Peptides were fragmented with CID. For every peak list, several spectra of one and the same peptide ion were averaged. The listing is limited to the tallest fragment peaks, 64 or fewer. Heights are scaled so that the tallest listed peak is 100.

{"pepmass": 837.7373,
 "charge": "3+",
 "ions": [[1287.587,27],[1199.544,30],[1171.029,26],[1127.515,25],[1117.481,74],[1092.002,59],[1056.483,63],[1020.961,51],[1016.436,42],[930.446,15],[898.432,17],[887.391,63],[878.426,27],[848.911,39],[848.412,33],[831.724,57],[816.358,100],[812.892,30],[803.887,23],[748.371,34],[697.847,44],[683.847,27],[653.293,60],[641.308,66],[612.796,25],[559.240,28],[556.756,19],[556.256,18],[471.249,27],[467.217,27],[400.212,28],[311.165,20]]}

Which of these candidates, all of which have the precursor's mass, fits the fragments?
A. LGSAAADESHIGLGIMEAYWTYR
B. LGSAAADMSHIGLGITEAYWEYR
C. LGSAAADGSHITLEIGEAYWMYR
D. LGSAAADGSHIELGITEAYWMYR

Candidate B: LGSAAADMSHIGLGITEAYWEYR. Ion matches (b and y): 8 for A, 23 for B, 8 for C and 8 for D.

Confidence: 0.99
Ions assigned:
311.165 b4-H2O
400.212 b5
467.217 y3
471.249 b6
556.256 b12^2+
556.756 b12^2+ isotope
559.240 y8^2+
612.796 b13^2+
641.308 b14^2+
653.293 y4
697.847 b15^2+
748.371 b16^2+
803.887 b17-H2O^2+
812.892 b17^2+
816.358 y5
831.724 precursor-H2O^3+
848.412 b18^2+
848.911 b18^2+ isotope
887.391 y6
1016.436 y7
1020.961 y17^2+
1056.483 y18^2+
1092.002 y19^2+
1117.481 y8
1127.515 y20^2+
1171.029 y21^2+
1199.544 y22^2+
1287.587 y10